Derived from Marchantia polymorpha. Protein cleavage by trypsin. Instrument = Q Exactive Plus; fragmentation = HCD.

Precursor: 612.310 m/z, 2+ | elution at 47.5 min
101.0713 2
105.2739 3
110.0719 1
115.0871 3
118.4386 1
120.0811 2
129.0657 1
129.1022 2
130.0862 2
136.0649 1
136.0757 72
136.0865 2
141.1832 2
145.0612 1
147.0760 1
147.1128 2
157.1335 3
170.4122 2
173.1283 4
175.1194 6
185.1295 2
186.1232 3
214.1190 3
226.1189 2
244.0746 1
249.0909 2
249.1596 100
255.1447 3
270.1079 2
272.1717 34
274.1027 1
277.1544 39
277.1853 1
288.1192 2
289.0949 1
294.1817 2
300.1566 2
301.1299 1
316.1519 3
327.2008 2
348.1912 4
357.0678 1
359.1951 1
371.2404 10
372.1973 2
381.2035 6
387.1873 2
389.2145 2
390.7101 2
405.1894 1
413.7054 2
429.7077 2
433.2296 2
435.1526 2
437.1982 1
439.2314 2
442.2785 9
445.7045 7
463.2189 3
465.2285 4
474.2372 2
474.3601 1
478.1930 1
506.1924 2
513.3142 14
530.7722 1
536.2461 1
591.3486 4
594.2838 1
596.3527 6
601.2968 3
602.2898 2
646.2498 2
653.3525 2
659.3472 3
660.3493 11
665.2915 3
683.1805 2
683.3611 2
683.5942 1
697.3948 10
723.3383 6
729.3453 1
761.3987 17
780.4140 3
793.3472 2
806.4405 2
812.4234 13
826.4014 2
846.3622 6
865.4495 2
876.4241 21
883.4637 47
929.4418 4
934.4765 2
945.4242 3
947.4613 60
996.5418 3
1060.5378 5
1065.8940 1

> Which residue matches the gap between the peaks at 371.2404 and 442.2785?
The peaks are 71.0381 apart, matching alanine (A) with residue mass 71.0371.

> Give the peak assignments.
{"175.1194": "y1 +R", "272.1717": "y2 +P", "371.2404": "y3 +V", "442.2785": "y4 +A", "513.3142": "y5 +A", "660.3493": "y6 +M(+15.99)", "761.3987": "y7 +T", "381.2035": "y7^2+", "876.4241": "y8 +D", "947.4613": "y9 +A", "474.2372": "y9^2+", "1060.5378": "y10 +L", "530.7722": "y10^2+", "277.1544": "b2 +YL", "348.1912": "b3 +A", "463.2189": "b4 +D", "255.1447": "y2-NH3", "596.3527": "y6-CH4SO", "697.3948": "y7-CH4SO", "372.1973": "y7-H2O^2+", "812.4234": "y8-CH4SO", "429.7077": "y8-H2O^2+", "883.4637": "y9-CH4SO", "465.2285": "y9-H2O^2+", "996.5418": "y10-CH4SO", "249.1596": "a2", "157.1335": "internal-LA-CO", "185.1295": "internal-LA", "249.0909": "internal-TM(+15.99)", "270.1079": "internal-ADT-H2O", "288.1192": "internal-ADT", "300.1566": "internal-LAD", "435.1526": "internal-ADTM(+15.99)", "136.0757": "imm Y"}

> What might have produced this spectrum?
- YLADTM(+15.99)AAVPR (firm)